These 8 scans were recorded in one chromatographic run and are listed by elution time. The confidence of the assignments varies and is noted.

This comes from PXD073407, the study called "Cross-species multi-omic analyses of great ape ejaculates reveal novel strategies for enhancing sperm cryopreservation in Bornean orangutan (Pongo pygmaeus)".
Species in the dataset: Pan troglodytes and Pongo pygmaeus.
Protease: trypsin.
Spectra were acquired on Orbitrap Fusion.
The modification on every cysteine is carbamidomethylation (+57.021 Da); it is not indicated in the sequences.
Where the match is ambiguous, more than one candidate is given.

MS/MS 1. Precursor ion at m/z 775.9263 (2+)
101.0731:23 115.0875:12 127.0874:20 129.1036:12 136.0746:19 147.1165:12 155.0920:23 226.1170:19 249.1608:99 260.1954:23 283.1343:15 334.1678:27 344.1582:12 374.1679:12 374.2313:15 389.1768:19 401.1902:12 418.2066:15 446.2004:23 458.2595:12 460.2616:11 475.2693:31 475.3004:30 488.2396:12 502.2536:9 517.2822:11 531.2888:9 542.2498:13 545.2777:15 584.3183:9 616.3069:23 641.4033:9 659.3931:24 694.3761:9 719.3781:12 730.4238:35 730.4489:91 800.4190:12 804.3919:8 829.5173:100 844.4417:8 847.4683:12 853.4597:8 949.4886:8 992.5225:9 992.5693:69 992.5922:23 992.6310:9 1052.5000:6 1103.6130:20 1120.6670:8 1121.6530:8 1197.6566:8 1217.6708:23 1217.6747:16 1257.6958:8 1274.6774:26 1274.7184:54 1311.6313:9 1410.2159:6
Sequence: YLGPQYVAAITNLK
Reliability: high, 90%
Calculated mass: 1549.8504 Da
Peak annotations:
101.0731 23 none
115.0875 12 none
127.0874 20 none
129.1036 12 y1-H2O
136.0746 19 immonium Y
147.1165 12 none
155.0920 23 none
226.1170 19 int. PQ
249.1608 99 a2
260.1954 23 y2
283.1343 15 none
334.1678 27 none
344.1582 12 none
374.1679 12 none
374.2313 15 none
389.1768 19 none
401.1902 12 none
418.2066 15 none
446.2004 23 int. GPQY
458.2595 12 y4-NH3
460.2616 11 none
475.2693 31 none
475.3004 30 none
488.2396 12 none
502.2536 9 none
517.2822 11 none
531.2888 9 none
542.2498 13 none
545.2777 15 none
584.3183 9 none
616.3069 23 none
641.4033 9 y6-H2O
659.3931 24 none
694.3761 9 none
719.3781 12 none
730.4238 35 none
730.4489 91 y7
800.4190 12 none
804.3919 8 b7-NH3
829.5173 100 y8
844.4417 8 none
847.4683 12 none
853.4597 8 none
949.4886 8 none
992.5225 9 none
992.5693 69 y9
992.5922 23 none
992.6310 9 none
1052.5000 6 none
1103.6130 20 y10-NH3
1120.6670 8 none
1121.6530 8 none
1197.6566 8 none
1217.6708 23 none
1217.6747 16 y11
1257.6958 8 y12-NH3
1274.6774 26 none
1274.7184 54 y12
1311.6313 9 none
1410.2159 6 none

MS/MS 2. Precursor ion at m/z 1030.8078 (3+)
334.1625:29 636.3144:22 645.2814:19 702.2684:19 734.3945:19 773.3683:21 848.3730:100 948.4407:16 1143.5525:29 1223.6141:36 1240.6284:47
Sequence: DAQSFVEAAGTTNFPANEPPVVPDESCLK
Reliability: low, 60%
Peak annotations:
334.1625 29 none
636.3144 22 y5
645.2814 19 none
702.2684 19 none
734.3945 19 none
773.3683 21 none
848.3730 100 b8
948.4407 16 y17-NH3++
1143.5525 29 y10
1223.6141 36 y11-NH3
1240.6284 47 y11

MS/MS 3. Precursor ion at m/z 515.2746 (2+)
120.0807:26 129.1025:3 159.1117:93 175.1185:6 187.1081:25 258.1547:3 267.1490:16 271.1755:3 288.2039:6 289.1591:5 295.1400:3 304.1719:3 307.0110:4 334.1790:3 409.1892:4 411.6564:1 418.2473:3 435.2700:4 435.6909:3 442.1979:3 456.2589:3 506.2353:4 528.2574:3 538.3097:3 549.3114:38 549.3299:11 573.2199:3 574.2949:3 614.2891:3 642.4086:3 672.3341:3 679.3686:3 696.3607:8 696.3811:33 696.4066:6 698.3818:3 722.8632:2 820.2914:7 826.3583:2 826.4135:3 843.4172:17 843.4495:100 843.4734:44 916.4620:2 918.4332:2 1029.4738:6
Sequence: SVFFNFIR
Reliability: very high, 99%
Calculated mass: 1028.5444 Da
Peak annotations:
120.0807 26 immonium F
129.1025 3 none
159.1117 93 a2
175.1185 6 y1
187.1081 25 b2
258.1547 3 none
267.1490 16 none
271.1755 3 y2-NH3
288.2039 6 y2
289.1591 5 none
295.1400 3 none
304.1719 3 none
307.0110 4 none
334.1790 3 b3
409.1892 4 int. FFN
411.6564 1 none
418.2473 3 y3-NH3
435.2700 4 y3
435.6909 3 none
442.1979 3 none
456.2589 3 none
506.2353 4 none
528.2574 3 none
538.3097 3 none
549.3114 38 y4
549.3299 11 none
573.2199 3 none
574.2949 3 none
614.2891 3 none
642.4086 3 none
672.3341 3 none
679.3686 3 none
696.3607 8 none
696.3811 33 y5
696.4066 6 none
698.3818 3 none
722.8632 2 none
820.2914 7 none
826.3583 2 none
826.4135 3 y6-NH3
843.4172 17 none
843.4495 100 y6
843.4734 44 none
916.4620 2 none
918.4332 2 none
1029.4738 6 none

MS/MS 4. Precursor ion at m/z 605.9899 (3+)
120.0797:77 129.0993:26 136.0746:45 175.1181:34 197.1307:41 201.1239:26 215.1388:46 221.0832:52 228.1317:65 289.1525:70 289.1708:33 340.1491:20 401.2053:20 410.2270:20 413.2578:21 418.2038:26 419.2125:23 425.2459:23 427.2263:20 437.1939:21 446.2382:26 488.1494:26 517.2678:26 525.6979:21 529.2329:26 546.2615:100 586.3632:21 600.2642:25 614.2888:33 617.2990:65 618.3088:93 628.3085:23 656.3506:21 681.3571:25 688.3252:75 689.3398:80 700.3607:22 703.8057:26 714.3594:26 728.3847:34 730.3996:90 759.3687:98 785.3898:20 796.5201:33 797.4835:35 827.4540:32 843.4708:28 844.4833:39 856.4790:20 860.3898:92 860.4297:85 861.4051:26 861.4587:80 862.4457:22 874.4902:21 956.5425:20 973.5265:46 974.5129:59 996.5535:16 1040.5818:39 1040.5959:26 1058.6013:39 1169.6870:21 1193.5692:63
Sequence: VQGQLFGILTAAAQEGGR
Reliability: very high, 99%
Calculated mass: 1814.9639 Da
Peak annotations:
120.0797 77 immonium F
129.0993 26 none
136.0746 45 none
175.1181 34 y1
197.1307 41 none
201.1239 26 none
215.1388 46 none
221.0832 52 none
228.1317 65 b2
289.1525 70 none
289.1708 33 none
340.1491 20 none
401.2053 20 none
410.2270 20 none
413.2578 21 none
418.2038 26 y4
419.2125 23 none
425.2459 23 none
427.2263 20 int. QGQL
437.1939 21 none
446.2382 26 int. GQLF
488.1494 26 none
517.2678 26 none
525.6979 21 none
529.2329 26 y5-NH3
546.2615 100 y5
586.3632 21 none
600.2642 25 y6-NH3
614.2888 33 none
617.2990 65 y6
618.3088 93 none
628.3085 23 none
656.3506 21 b6-NH3
681.3571 25 none
688.3252 75 y7
689.3398 80 none
700.3607 22 none
703.8057 26 none
714.3594 26 none
728.3847 34 none
730.3996 90 b7
759.3687 98 y8
785.3898 20 none
796.5201 33 none
797.4835 35 none
827.4540 32 none
843.4708 28 b8
844.4833 39 none
856.4790 20 none
860.3898 92 none
860.4297 85 y9
861.4051 26 none
861.4587 80 none
862.4457 22 none
874.4902 21 none
956.5425 20 b9
973.5265 46 none
974.5129 59 none
996.5535 16 none
1040.5818 39 b10-NH3
1040.5959 26 none
1058.6013 39 none
1169.6870 21 none
1193.5692 63 none

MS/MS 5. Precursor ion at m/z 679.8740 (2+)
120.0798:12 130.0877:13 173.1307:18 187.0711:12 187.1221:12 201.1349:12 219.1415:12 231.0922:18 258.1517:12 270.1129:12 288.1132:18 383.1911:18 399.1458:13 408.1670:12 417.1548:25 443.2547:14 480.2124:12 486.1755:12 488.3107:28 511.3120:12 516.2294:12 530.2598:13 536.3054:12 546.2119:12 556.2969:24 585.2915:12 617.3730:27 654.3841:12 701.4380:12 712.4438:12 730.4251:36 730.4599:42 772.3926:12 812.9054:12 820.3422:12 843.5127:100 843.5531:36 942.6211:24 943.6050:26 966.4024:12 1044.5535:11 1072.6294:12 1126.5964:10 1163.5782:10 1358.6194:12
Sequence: GETEVILESILR
Reliability: very high, 99%
Calculated mass: 1357.7453 Da
Peak annotations:
120.0798 12 none
130.0877 13 none
173.1307 18 none
187.0711 12 b2
187.1221 12 none
201.1349 12 none
219.1415 12 none
231.0922 18 none
258.1517 12 none
270.1129 12 b3-H2O
288.1132 18 none
383.1911 18 none
399.1458 13 b4-H2O
408.1670 12 none
417.1548 25 b4
443.2547 14 none
480.2124 12 none
486.1755 12 none
488.3107 28 y4
511.3120 12 none
516.2294 12 b5
530.2598 13 none
536.3054 12 none
546.2119 12 none
556.2969 24 none
585.2915 12 none
617.3730 27 y5
654.3841 12 none
701.4380 12 none
712.4438 12 y6-H2O
730.4251 36 none
730.4599 42 y6
772.3926 12 none
812.9054 12 none
820.3422 12 none
843.5127 100 none
843.5531 36 none
942.6211 24 none
943.6050 26 none
966.4024 12 none
1044.5535 11 none
1072.6294 12 none
1126.5964 10 none
1163.5782 10 none
1358.6194 12 none

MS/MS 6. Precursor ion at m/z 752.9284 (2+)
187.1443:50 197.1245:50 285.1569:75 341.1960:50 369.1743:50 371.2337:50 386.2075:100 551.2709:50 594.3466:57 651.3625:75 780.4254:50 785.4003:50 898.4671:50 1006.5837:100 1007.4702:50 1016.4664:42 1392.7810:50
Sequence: ITNGILLEILDYK
Reliability: high, 90%
Calculated mass: 1503.8548 Da
Peak annotations:
187.1443 50 a2
197.1245 50 none
285.1569 75 int. NGI
341.1960 50 none
369.1743 50 b4-NH3
371.2337 50 none
386.2075 100 b4
551.2709 50 none
594.3466 57 none
651.3625 75 y5
780.4254 50 y6
785.4003 50 none
898.4671 50 none
1006.5837 100 y8
1007.4702 50 none
1016.4664 42 none
1392.7810 50 none

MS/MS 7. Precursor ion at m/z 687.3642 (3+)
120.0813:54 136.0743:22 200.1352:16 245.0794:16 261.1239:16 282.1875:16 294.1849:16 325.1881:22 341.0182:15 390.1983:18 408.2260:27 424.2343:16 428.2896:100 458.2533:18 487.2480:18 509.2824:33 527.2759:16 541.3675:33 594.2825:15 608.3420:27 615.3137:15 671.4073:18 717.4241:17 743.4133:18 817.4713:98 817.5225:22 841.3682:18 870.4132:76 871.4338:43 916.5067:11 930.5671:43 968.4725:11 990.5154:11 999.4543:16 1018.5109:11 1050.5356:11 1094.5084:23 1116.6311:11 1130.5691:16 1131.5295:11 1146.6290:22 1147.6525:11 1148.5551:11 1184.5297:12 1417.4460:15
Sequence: NPLTTVEDPYLFELPALK
Reliability: high, 90%
Calculated mass: 2059.0878 Da
Peak annotations:
120.0813 54 immonium F
136.0743 22 immonium Y
200.1352 16 none
245.0794 16 none
261.1239 16 int. PY
282.1875 16 none
294.1849 16 none
325.1881 22 b3
341.0182 15 none
390.1983 18 int. LFE
408.2260 27 b4-H2O
424.2343 16 none
428.2896 100 y4
458.2533 18 none
487.2480 18 none
509.2824 33 none
527.2759 16 b5
541.3675 33 y5
594.2825 15 none
608.3420 27 b6-H2O
615.3137 15 none
671.4073 18 none
717.4241 17 none
743.4133 18 none
817.4713 98 y7
817.5225 22 none
841.3682 18 none
870.4132 76 b8
871.4338 43 none
916.5067 11 y16-NH3++
930.5671 43 y8
968.4725 11 none
990.5154 11 none
999.4543 16 none
1018.5109 11 none
1050.5356 11 none
1094.5084 23 none
1116.6311 11 none
1130.5691 16 none
1131.5295 11 none
1146.6290 22 none
1147.6525 11 none
1148.5551 11 none
1184.5297 12 none
1417.4460 15 none

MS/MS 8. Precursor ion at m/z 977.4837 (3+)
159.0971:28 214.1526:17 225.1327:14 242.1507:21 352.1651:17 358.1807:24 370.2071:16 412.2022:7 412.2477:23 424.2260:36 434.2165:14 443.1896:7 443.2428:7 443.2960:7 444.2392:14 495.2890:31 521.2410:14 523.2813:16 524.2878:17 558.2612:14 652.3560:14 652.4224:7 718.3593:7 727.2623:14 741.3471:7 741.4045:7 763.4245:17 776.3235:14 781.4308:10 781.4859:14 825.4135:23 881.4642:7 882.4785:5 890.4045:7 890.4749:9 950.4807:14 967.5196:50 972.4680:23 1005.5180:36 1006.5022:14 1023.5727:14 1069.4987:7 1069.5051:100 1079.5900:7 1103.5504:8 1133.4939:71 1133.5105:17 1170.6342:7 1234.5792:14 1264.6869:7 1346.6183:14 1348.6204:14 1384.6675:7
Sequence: QLQAVLQWIAASQFNVPM[+15.9949]LYFM[+15.9949]GDK
Reliability: high, 90%
Calculated mass: 2929.4507 Da
Peak annotations:
159.0971 28 none
214.1526 17 a2
225.1327 14 none
242.1507 21 b2
352.1651 17 none
358.1807 24 int. PM[+15.9949]L
370.2071 16 b3
412.2022 7 none
412.2477 23 none
424.2260 36 none
434.2165 14 none
443.1896 7 none
443.2428 7 none
443.2960 7 none
444.2392 14 none
495.2890 31 none
521.2410 14 int. PM[+15.9949]LY
523.2813 16 b5-NH3
524.2878 17 none
558.2612 14 none
652.3560 14 none
652.4224 7 none
718.3593 7 none
727.2623 14 none
741.3471 7 none
741.4045 7 none
763.4245 17 none
776.3235 14 y6
781.4308 10 none
781.4859 14 none
825.4135 23 y7-CH4SO
881.4642 7 none
882.4785 5 none
890.4045 7 y15++
890.4749 9 none
950.4807 14 none
967.5196 50 b8
972.4680 23 none
1005.5180 36 none
1006.5022 14 none
1023.5727 14 none
1069.4987 7 y9-CH4SO
1069.5051 100 none
1079.5900 7 none
1103.5504 8 none
1133.4939 71 y9
1133.5105 17 none
1170.6342 7 none
1234.5792 14 none
1264.6869 7 none
1346.6183 14 y11
1348.6204 14 none
1384.6675 7 none